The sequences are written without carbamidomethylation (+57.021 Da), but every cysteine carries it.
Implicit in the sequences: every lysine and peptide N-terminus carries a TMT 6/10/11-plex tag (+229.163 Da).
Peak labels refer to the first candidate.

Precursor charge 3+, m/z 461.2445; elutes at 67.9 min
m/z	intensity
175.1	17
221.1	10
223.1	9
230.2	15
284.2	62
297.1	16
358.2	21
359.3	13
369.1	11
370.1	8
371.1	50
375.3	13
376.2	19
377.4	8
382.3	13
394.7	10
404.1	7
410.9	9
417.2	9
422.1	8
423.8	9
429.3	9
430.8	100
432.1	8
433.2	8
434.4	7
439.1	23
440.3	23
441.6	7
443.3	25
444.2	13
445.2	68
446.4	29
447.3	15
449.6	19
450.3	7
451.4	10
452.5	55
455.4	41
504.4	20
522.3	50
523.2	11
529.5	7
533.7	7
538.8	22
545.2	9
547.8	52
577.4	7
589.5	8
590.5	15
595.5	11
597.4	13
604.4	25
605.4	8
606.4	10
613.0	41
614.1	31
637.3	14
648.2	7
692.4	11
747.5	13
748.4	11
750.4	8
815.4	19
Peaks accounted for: b(5)++ = 430.8 | b(7)++ = 547.8 | y(4) = 522.3 | precursor-H2O+++ = 455.4 | b(8)++ = 604.4 | a(1) or y(3)-NH3 = 358.2 | b(6)++ = 504.4 | y(1) = 175.1 | y(5) = 637.3 | y(3) = 375.3 | y(4) isotope = 523.2 | y(7)++ = 441.6
Putative peptide: RNNMDFSIR
Certainty: near certain
Other candidates: none
Mods: only the fixed ones
Molecular formula: C55[13C]4H97N18[15N]O17S
Matched intensity: 30%
Cleavages seen: 6 of 8
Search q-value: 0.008
Measured neutral mass: 1380.712 Da
Order not shown by the fragments: R1-N2, N3-M4

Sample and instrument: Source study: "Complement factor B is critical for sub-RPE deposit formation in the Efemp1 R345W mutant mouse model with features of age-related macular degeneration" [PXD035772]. Taxon: Mus musculus. The protease here was trypsin. Instrument = Orbitrap Fusion Lumos; fragmentation = CID. MS2 resolution: low (0.5 m/z tolerance).